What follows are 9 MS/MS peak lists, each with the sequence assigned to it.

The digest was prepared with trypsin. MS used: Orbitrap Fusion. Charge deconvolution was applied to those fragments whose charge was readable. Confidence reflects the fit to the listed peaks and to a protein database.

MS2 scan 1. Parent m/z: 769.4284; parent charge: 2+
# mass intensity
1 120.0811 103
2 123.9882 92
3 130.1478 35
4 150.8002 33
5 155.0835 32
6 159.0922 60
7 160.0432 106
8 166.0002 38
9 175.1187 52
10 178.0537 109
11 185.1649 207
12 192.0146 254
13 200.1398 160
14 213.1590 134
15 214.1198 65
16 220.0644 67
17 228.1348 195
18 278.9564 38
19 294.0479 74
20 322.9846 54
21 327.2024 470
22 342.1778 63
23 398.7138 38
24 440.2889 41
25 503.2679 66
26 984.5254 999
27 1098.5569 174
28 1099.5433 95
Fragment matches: y1 (175.1187) | y4 (503.2679) | y9 (984.5254) | y10 (1098.5569) | b2 (213.1590) | b3 (327.2024) | b4 (440.2889) | a2 (185.1649) | int NL-28 (200.1398) | int VN (214.1198) | int NL (228.1348) | int NLN (342.1778) | immonium W (159.0922)
Peptide: IVNLNPAEIAAAWR
Confidence: probable
Mass error: +0.6 ppm

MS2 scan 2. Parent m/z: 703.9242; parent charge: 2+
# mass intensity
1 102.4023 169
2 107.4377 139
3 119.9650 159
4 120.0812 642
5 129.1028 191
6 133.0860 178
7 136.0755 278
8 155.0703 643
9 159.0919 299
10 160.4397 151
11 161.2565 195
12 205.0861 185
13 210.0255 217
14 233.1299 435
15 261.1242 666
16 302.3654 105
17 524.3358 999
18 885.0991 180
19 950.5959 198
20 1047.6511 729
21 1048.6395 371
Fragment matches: y8 (950.5959) | y9 (1047.6511) | y9^2 (524.3358) | b2 (261.1242) | a2 (233.1299) | immonium Y (136.0755)
Peptide: YPVPPELLLPLR
Confidence: probable
Mass error: +0.4 ppm

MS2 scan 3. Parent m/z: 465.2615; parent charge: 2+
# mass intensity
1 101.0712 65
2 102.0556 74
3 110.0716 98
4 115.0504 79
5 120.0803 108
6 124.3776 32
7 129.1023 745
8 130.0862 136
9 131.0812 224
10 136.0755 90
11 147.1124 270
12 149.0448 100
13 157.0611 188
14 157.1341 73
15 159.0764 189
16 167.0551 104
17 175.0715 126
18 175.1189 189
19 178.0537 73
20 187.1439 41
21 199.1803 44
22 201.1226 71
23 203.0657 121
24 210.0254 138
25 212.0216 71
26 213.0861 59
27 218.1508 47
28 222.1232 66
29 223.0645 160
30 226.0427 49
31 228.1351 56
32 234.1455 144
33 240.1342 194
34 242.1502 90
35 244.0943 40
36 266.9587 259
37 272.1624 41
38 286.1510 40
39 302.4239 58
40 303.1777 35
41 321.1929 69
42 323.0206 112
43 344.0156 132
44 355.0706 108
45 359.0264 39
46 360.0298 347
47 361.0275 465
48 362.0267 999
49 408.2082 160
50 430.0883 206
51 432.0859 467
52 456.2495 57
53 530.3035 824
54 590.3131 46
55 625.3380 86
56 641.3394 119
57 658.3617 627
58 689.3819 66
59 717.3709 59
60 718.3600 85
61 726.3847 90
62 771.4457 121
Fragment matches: y1 (175.1189) | y2 (303.1777) | y5 (530.3035) | y6 (658.3617) | y7 (771.4457) | b2 (159.0764) | b3 (272.1624) | y2-17 (286.1510) | y6-17 (641.3394) | a2 (131.0812) | int GGI (228.1351) | immonium Q (101.0712)
Peptide: SAIQGGIQR
Confidence: probable
Mass error: -0.6 ppm

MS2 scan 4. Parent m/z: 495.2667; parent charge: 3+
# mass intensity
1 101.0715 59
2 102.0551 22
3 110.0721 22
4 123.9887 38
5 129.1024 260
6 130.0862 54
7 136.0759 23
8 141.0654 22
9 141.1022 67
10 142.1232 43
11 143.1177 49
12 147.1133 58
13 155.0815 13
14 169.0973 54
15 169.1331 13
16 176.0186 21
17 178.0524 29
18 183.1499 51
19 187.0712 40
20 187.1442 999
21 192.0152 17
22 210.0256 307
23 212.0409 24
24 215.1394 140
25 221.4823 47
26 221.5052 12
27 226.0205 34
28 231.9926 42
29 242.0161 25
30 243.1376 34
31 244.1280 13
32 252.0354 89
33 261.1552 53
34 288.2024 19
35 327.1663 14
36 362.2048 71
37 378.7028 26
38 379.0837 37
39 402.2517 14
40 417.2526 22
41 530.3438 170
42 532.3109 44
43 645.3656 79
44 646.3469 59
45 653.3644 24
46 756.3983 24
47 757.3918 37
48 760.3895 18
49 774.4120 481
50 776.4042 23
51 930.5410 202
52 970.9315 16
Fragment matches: y1 (147.1133) | y2 (261.1552) | y3 (362.2048) | y5 (532.3109) | y6 (646.3469) | y7 (760.3895) | b2 (169.0973) | b6 (653.3644) | y1-18 (129.1024) | y1-17 (130.0862) | y2-17 (244.1280) | a2 (141.1022) | immonium E (102.0551)
Peptide: APIKNEANNGLTNK
Confidence: probable
Mass error: -0.5 ppm

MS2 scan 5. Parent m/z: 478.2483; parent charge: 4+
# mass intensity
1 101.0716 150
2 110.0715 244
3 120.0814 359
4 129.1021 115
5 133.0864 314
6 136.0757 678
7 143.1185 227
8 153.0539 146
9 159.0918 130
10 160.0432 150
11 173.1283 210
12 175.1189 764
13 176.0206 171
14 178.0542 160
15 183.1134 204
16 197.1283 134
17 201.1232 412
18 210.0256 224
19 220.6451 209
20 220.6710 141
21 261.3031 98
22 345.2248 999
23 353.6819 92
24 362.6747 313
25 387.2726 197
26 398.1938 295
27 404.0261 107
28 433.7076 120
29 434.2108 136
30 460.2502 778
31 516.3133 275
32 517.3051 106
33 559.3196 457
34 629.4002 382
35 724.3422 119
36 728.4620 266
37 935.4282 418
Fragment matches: y1 (175.1189) | y3 (345.2248) | y4 (460.2502) | y5 (559.3196) | b6 (724.3422) | b6^2 (362.6747) | b7^2 (398.1938) | b8^2 (433.7076) | b9-18 (935.4282) | int SL-28 (173.1283) | int SL-18 (183.1134) | int SL (201.1232) | immonium H (110.0715)
Peptide: RVDTHDAASLDGLVDGIR
Confidence: probable
Mass error: -0.7 ppm

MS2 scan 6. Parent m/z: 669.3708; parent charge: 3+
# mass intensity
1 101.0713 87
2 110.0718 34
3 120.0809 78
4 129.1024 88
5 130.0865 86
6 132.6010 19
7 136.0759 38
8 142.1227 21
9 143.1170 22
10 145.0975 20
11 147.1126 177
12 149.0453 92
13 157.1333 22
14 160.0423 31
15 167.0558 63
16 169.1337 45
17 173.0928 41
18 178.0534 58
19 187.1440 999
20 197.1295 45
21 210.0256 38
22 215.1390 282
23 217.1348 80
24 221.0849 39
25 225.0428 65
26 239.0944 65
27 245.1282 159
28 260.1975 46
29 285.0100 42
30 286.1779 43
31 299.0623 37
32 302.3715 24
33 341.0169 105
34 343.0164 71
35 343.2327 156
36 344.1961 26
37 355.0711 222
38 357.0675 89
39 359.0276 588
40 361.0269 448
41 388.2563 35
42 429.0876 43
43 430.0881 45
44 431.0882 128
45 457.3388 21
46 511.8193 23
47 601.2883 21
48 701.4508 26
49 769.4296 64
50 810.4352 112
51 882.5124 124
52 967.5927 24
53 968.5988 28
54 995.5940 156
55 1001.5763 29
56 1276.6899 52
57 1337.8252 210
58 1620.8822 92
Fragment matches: y1 (147.1126) | y2 (260.1975) | y4 (388.2563) | y7 (701.4508) | y9 (1001.5763) | y12 (1276.6899) | y15^2 (810.4352) | b2 (215.1390) | b3 (286.1779) | y1-18 (129.1024) | y1-17 (130.0865) | b2-18 (197.1295) | a2 (187.1440) | int PFV (344.1961) | immonium H (110.0718) | immonium F (120.0809) | immonium Y (136.0759)
Peptide: TIATPFVSTSHYSLLGALK
Confidence: confident
Mass error: +1.1 ppm

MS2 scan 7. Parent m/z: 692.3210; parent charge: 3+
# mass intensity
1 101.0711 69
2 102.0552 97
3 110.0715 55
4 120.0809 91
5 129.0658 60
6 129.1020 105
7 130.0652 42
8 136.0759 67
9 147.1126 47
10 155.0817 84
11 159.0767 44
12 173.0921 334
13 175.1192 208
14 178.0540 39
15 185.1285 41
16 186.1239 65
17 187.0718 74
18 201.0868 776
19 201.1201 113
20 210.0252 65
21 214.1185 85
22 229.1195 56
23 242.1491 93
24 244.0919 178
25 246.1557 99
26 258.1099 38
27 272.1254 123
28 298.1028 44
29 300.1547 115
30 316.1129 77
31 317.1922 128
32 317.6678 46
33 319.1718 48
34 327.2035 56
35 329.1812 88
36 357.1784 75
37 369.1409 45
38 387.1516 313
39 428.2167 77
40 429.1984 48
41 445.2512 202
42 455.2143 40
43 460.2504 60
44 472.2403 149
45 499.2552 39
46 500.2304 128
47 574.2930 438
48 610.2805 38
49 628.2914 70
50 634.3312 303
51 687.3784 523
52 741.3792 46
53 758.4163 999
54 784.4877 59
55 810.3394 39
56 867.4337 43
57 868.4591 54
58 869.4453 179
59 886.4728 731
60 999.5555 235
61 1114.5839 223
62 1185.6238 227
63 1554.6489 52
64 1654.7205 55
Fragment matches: y1 (175.1192) | y3 (319.1718) | y6 (634.3312) | y6^2 (317.6678) | b3 (300.1547) | b8 (867.4337) | immonium E (102.0552) | immonium H (110.0715) | immonium F (120.0809)
Peptide: LGEMHSVLAGESDDPAFGSR
Confidence: probable
Mass error: -0.7 ppm

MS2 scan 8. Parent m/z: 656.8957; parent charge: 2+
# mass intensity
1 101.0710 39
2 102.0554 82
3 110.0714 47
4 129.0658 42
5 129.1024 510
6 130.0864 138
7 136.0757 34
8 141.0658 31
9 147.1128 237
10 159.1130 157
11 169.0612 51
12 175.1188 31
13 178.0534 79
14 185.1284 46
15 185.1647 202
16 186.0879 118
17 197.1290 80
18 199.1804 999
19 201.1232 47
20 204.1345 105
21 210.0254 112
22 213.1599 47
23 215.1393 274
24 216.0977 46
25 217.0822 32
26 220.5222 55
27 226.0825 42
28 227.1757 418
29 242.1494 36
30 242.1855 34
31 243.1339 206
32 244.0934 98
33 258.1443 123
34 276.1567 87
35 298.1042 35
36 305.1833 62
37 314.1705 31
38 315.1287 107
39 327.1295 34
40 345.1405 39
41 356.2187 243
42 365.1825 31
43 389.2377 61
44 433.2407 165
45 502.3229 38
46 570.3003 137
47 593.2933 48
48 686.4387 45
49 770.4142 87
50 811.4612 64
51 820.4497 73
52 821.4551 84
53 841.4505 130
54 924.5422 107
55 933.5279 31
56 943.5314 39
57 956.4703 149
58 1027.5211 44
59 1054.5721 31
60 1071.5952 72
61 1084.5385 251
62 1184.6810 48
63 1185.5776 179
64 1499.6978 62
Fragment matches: y1 (147.1128) | y2 (276.1567) | y3 (389.2377) | y4 (502.3229) | y6 (686.4387) | y8 (943.5314) | y9 (1071.5952) | y10 (1184.6810) | b2 (242.1855) | b5^2 (314.1705) | b7 (811.4612) | b8 (924.5422) | y1-18 (129.1024) | y1-17 (130.0864) | y2-18 (258.1443) | y9-17 (1054.5721) | immonium Q (101.0710) | immonium E (102.0554)
Peptide: KLQEQLALLEK
Confidence: confident
Mass error: +0.5 ppm

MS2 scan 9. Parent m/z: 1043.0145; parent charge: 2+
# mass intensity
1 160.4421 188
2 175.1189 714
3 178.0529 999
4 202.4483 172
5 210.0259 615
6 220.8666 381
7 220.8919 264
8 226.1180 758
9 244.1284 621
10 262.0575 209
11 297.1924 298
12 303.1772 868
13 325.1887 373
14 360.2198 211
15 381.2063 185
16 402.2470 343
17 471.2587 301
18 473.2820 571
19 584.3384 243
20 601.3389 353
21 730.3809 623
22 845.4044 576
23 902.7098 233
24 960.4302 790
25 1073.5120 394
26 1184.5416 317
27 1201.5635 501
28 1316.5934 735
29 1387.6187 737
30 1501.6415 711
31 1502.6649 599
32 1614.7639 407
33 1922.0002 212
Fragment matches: y1 (175.1189) | y2 (303.1772) | y3 (402.2470) | y4 (473.2820) | y5 (601.3389) | y6 (730.3809) | y7 (845.4044) | y8 (960.4302) | y9 (1073.5120) | y10 (1201.5635) | y11 (1316.5934) | y12 (1387.6187) | y14 (1614.7639) | b3 (244.1284) | b5 (471.2587) | b6 (584.3384) | y10-17 (1184.5416) | b3-18 (226.1180) | b4-18 (325.1887)
Peptide: VGSVQLNADQLDDEQAVQR
Confidence: confident
Mass error: +0.5 ppm